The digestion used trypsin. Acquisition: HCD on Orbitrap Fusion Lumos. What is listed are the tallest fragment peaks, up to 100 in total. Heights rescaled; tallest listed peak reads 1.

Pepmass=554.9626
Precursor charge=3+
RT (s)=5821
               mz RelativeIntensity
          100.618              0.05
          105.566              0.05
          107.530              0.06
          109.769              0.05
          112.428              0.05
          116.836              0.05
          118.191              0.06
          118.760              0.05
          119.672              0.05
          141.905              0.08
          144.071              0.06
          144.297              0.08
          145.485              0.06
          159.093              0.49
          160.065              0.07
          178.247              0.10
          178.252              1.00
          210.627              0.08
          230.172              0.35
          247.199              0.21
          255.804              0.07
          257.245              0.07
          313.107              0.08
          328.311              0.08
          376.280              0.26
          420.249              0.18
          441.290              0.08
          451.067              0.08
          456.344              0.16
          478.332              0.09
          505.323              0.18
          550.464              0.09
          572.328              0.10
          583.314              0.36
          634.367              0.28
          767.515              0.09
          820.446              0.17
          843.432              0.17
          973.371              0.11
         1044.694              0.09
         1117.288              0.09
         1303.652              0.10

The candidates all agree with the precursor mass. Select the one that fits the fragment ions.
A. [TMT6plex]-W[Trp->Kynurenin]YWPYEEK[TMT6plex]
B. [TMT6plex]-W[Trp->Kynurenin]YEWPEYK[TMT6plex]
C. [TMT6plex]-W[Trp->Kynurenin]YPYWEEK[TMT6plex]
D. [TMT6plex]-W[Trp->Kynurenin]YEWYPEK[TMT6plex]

The answer is C. Matches (b and y ions) = 5 for A, 3 for B, 7 for C and 4 for D.

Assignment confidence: 90%
Ion assignments:
159.093 → imm. W
230.172 → whole tag
376.280 → y1
420.249 → b1
505.323 → y2
583.314 → b2
634.367 → y3
820.446 → y4
843.432 → b4